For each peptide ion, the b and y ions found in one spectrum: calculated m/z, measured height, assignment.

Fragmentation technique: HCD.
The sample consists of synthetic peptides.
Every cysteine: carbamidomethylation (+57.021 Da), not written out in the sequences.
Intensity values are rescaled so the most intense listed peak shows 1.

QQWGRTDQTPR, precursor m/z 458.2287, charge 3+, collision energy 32
- 136.589 0.01 (y2²⁺)
- 175.119 0.08 (y1)
- 187.113 0.01 (y3²⁺)
- 257.124 0.03 (b2)
- 272.172 0.13 (y2)
- 328.667 0.01 (b5²⁺)
- 373.219 0.07 (y3)
- 379.191 0.01 (b6²⁺)
- 437.230 0.06 (y7²⁺)
- 465.741 0.82 (y8²⁺)
- 500.225 0.01 (b4)
- 501.278 0.27 (y4)
- 551.257 0.01 (b9²⁺)
- 558.781 1.00 (y9²⁺)
- 599.784 0.01 (b10²⁺)
- 622.810 0.10 (y10²⁺)
- 717.353 0.06 (y6)
- 872.401 0.01 (b7)

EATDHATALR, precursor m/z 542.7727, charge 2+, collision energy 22
- 175.119 0.45 (y1)
- 201.087 0.14 (b2)
- 334.696 0.37 (y6²⁺)
- 392.209 0.26 (y7²⁺)
- 442.733 1.00 (y8²⁺)
- 460.288 0.29 (y4)
- 478.251 0.53 (y9²⁺)
- 531.325 0.66 (y5)
- 554.221 0.36 (b5)
- 625.258 0.23 (b6)
- 668.384 0.47 (y6)
- 783.411 0.29 (y7)
- 884.458 0.27 (y8)
- 910.427 0.15 (b9)

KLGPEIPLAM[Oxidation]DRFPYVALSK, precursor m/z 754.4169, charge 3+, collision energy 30
- 147.113 0.36 (y1)
- 234.145 0.70 (y2)
- 242.186 0.28 (b2)
- 299.208 0.22 (b3)
- 347.229 0.23 (y3)
- 418.266 0.23 (y4)
- 517.334 0.06 (y5)
- 525.303 0.07 (b5)
- 540.814 0.05 (y9²⁺)
- 598.327 0.04 (y10²⁺)
- 638.387 0.26 (b6)
- 742.900 0.18 (b13²⁺)
- 777.451 0.13 (y7)
- 812.432 0.85 (y14²⁺)
- 868.974 0.12 (y15²⁺)
- 872.958 0.26 (b15²⁺)
- 922.492 0.21 (b16²⁺)
- 924.519 0.07 (y8)
- 958.011 0.38 (b17²⁺)
- 982.021 0.27 (y17²⁺)
- 1010.532 1.00 (y18²⁺)
- 1014.553 0.17 (b18²⁺)
- 1058.069 0.13 (b19²⁺)
- 1067.074 0.33 (y19²⁺)
- 1623.856 0.08 (y14)

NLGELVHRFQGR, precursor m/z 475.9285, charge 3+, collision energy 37
- 175.119 0.10 (y1)
- 228.134 0.07 (b2)
- 232.140 0.03 (y2)
- 285.156 0.01 (b3)
- 332.188 0.04 (y5²⁺)
- 360.199 0.03 (y3)
- 400.717 0.14 (y6²⁺)
- 414.198 0.01 (b4)
- 450.252 0.19 (y7²⁺)
- 506.794 0.29 (y8²⁺)
- 533.793 0.01 (b9²⁺)
- 571.315 0.15 (y9²⁺)
- 599.826 1.00 (y10²⁺)
- 656.368 0.08 (y11²⁺)
- 663.369 0.01 (y5)
- 800.427 0.01 (y6)
- 899.496 0.01 (y7)

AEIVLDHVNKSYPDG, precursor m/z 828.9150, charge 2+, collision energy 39
- 191.066 0.07 (y2)
- 201.087 0.94 (b2)
- 288.119 1.00 (y3)
- 314.171 0.62 (b3)
- 413.239 0.18 (b4)
- 451.182 0.10 (y4)
- 508.743 0.03 (y9²⁺)
- 526.324 0.04 (b5)
- 641.350 0.04 (b6)
- 666.309 0.04 (y6)
- 778.409 0.15 (b7)
- 780.352 0.04 (y7)
- 877.478 0.10 (b8)
- 879.421 0.02 (y8)
- 991.521 0.05 (b9)
- 1016.480 0.02 (y9)
- 1119.616 0.02 (b10)
- 1131.506 0.02 (y10)
- 1206.648 0.02 (b11)

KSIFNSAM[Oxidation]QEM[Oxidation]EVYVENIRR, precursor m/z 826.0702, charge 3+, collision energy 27
- 175.119 0.71 (y1)
- 216.134 0.34 (b2)
- 279.677 0.37 (y4²⁺)
- 329.218 0.26 (b3)
- 476.287 0.27 (b4)
- 524.799 0.26 (y8²⁺)
- 662.838 0.18 (y10²⁺)
- 727.359 0.16 (y11²⁺)
- 791.388 0.17 (y12²⁺)
- 864.906 0.24 (y13²⁺)
- 900.424 0.48 (y14²⁺)
- 943.940 0.89 (y15²⁺)
- 1000.962 0.82 (y16²⁺)
- 1074.496 0.73 (y17²⁺)
- 1131.038 0.43 (y18²⁺)
- 1174.554 1.00 (y19²⁺)

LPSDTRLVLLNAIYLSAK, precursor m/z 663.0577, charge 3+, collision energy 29
- 147.113 0.06 (y1)
- 211.144 0.17 (b2)
- 218.150 0.04 (y2)
- 298.176 0.02 (b3)
- 305.182 0.11 (y3)
- 335.680 0.02 (b6²⁺)
- 347.710 0.03 (y6²⁺)
- 383.229 0.01 (y7²⁺)
- 392.222 0.04 (b7²⁺)
- 413.203 0.04 (b4)
- 418.266 0.09 (y4)
- 440.250 0.04 (y8²⁺)
- 441.756 0.48 (b8²⁺)
- 496.792 0.04 (y9²⁺)
- 498.298 0.46 (b9²⁺)
- 553.334 0.01 (y10²⁺)
- 554.840 0.12 (b10²⁺)
- 581.329 0.37 (y5)
- 611.861 0.16 (b11²⁺)
- 647.380 0.24 (b12²⁺)
- 670.352 0.03 (b6)
- 694.413 0.32 (y6)
- 703.922 0.04 (b13²⁺)
- 737.461 0.02 (y13²⁺)
- 765.451 0.24 (y7)
- 783.436 0.03 (b7)
- 785.454 0.06 (b14²⁺)
- 787.985 0.26 (y14²⁺)
- 845.499 0.12 (y15²⁺)
- 879.493 0.46 (y8)
- 882.504 0.23 (b8)
- 889.015 1.00 (y16²⁺)
- 937.541 0.90 (y17²⁺)
- 992.578 0.15 (y9)
- 995.588 0.20 (b9)
- 1105.662 0.08 (y10)
- 1108.672 0.07 (b10)
- 1204.730 0.01 (y11)
- 1222.715 0.01 (b11)
- 1293.753 0.03 (b12)

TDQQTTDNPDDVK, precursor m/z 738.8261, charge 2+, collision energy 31
- 147.113 0.23 (y1)
- 217.082 0.31 (b2)
- 246.181 0.31 (y2)
- 345.140 0.40 (b3)
- 361.208 0.11 (y3)
- 473.199 0.28 (b4)
- 573.288 0.60 (y5)
- 687.331 0.43 (y6)
- 802.358 0.37 (y7)
- 903.405 0.57 (y8)
- 1004.453 1.00 (y9)
- 1132.512 0.29 (y10)

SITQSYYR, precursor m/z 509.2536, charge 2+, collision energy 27
- 175.119 0.04 (y1)
- 201.123 0.34 (b2)
- 294.642 0.01 (y4²⁺)
- 302.171 0.07 (b3)
- 338.182 0.05 (y2)
- 358.672 0.02 (y5²⁺)
- 409.196 0.20 (y6²⁺)
- 430.230 0.01 (b4)
- 465.738 0.01 (y7²⁺)
- 501.246 0.10 (y3)
- 517.262 0.01 (b5)
- 588.278 0.48 (y4)
- 716.336 0.24 (y5)
- 817.384 1.00 (y6)
- 930.468 0.01 (y7)